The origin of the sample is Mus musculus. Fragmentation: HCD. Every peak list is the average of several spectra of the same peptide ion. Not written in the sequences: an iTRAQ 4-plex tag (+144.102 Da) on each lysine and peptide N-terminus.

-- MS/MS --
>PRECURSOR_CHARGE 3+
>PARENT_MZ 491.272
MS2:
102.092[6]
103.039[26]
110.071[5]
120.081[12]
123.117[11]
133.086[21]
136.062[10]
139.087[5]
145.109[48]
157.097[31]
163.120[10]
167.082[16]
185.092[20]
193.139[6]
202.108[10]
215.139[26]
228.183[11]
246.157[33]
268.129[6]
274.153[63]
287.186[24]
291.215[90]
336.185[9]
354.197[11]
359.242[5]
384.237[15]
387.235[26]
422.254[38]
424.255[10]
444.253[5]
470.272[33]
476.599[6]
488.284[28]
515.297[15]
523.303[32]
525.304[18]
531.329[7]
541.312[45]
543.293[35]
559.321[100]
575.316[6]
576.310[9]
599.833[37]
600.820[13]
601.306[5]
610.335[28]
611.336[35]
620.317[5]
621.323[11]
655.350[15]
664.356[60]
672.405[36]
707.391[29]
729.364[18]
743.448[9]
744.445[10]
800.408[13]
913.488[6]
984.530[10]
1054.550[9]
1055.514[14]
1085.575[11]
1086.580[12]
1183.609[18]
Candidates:
#1 ELTAQIT[Phospho]SIK - toss-up
#2 ELTAQITS[Phospho]IK - long shot
Species: Mus musculus
Peaks accounted for, assuming the first: y1 291.22, y6 913.49, y7 984.53, y8 1085.58, y8++ 543.29, y9++ 599.83, b1 274.15, b2 387.24, b3 488.28, b4 559.32, b3-H2O 470.27, b4-H2O 541.31, a1 246.16, a2 359.24, a4 531.33, intact tag 145.11, y8 M+1 1086.58